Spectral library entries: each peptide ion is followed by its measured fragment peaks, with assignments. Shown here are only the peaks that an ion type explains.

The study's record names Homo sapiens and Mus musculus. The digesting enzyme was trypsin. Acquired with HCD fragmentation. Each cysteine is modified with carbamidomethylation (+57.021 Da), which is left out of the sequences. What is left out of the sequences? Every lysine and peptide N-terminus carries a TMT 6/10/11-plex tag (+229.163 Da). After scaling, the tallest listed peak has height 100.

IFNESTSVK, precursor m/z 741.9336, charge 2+
230.1696 100 whole tag
315.2591 21 a1
343.2538 24 b1
376.2751 40 y1
475.3431 10 y2
490.3217 7 b2
562.3745 9 y3
604.3652 6 b3
663.4188 6 y4
705.4089 5 a4
733.4124 14 b4
750.4526 9 y5
820.4423 6 b5
993.5385 6 y7
1008.5122 5 b7
1140.6050 14 y8
Conf.: high, 99%

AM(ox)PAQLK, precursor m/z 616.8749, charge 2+
230.1691 45 whole tag
273.2114 11 a1
301.2060 21 b1
358.2654 2 y1-H2O
376.2744 23 y1
384.2429 14 b2-CH4SO
448.2428 7 b2
489.3572 8 y2
552.3306 2 b4-CH4SO
584.8748 100 precursor-CH4SO^2
680.3870 9 b5-CH4SO
785.5050 23 y5
868.5458 9 y6-CH4SO
Conf.: fairly high, 95%

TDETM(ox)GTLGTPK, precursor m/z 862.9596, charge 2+
230.1695 91 whole tag
303.2216 12 a1
331.2179 27 b1
376.2736 17 y1
418.2519 9 a2
446.2449 38 b2
473.3278 91 y2
547.2903 8 a3
574.3748 12 y3
575.2874 19 b3
631.3960 19 y4
676.3361 13 b4
744.4843 10 y5
816.3932 9 b6-CH4SO
830.9556 100 precursor-CH4SO^2
902.5426 7 y7
1030.5221 9 b8-CH4SO
1188.5895 12 b10-CH4SO
Conf.: high, 99%